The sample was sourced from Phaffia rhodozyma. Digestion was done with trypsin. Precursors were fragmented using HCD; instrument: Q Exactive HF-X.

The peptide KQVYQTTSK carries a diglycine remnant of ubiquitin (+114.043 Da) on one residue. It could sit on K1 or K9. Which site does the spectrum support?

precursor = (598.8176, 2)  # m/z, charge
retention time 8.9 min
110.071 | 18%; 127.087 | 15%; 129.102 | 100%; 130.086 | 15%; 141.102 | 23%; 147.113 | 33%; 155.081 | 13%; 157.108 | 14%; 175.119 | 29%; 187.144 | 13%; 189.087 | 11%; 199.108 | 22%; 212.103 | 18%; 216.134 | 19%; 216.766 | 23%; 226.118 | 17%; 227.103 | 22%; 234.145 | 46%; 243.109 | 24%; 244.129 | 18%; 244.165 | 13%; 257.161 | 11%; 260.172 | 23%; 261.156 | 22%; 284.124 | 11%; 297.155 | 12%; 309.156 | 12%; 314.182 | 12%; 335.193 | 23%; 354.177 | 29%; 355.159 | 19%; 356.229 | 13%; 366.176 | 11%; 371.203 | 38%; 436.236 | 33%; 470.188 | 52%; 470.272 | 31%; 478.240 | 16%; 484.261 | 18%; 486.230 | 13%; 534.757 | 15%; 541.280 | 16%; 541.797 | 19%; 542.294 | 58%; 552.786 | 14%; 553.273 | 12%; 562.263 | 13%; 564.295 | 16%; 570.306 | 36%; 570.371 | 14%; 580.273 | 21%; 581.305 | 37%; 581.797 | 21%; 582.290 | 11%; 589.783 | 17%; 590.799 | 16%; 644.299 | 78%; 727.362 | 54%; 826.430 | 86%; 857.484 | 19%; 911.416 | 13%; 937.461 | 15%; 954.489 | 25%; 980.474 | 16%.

The modification is assigned to K1: K[GG]QVYQTTSK. Modification at K1 explains y2 at 234.145, y6 at 727.362 and y7 at 826.430; modification at K9 does not.

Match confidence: confident, 99%
Assignments:
  147.113 y1
  234.145 y2
  335.193 y3
  436.236 y4
  564.295 y5
  727.362 y6
  826.430 y7
  954.489 y8
  371.203 b2
  470.272 b3
  129.102 y1-H2O
  130.086 y1-NH3
  216.134 y2-H2O
  937.461 y8-NH3
  354.177 b2-NH3